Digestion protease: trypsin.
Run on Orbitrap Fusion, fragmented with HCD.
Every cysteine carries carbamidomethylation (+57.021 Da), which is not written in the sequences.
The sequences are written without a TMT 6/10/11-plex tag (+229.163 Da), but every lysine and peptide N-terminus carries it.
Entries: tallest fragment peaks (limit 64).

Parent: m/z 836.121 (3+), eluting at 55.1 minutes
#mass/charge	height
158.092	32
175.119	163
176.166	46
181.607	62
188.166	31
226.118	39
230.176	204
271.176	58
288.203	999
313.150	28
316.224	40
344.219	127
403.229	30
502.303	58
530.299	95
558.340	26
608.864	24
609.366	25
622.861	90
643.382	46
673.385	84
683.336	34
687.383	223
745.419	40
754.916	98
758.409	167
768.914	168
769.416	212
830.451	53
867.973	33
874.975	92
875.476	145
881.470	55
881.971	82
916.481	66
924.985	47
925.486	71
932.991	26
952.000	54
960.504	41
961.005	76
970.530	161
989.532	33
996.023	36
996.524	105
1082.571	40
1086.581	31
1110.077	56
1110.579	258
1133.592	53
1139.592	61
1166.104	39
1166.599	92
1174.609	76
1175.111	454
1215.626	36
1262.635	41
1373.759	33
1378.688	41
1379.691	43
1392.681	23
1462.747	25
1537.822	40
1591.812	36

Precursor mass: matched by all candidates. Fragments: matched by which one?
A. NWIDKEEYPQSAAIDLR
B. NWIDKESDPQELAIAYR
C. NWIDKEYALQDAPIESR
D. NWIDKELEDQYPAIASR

A, namely NWIDKEEYPQSAAIDLR. In terms of matched b and y ions, the counts are 23 for A, 10 for B, 10 for C and 10 for D.

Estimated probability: 99%
Marked peaks: 158.092: y1-NH3+, 175.119: y1+, 226.118: int PQ, 271.176: y2-NH3+, 288.203: y2+, 313.150: int PQS, 316.224: a1+, 344.219: b1+, 403.229: y3+, 502.303: a2+, 530.299: b2+, 558.340: b5++, 622.861: b6++, 643.382: b3+, 687.383: b7++, 745.419: y7+, 758.409: b4+, 768.914: b8++, 769.416: b8++ isotope, 830.451: prec-NH3+++, 874.975: y13++, 875.476: y13++ isotope, 881.470: b10++, 881.971: b10++ isotope, 916.481: b11-NH3++, 924.985: b11++, 925.486: b11++ isotope, 952.000: b12-NH3++, 960.504: b12++, 961.005: b12++ isotope, 970.530: y9+, 996.023: b13++, 1110.077: b15++, 1133.592: y10+, 1166.599: b16++, 1262.635: y11+, 1373.759: b7+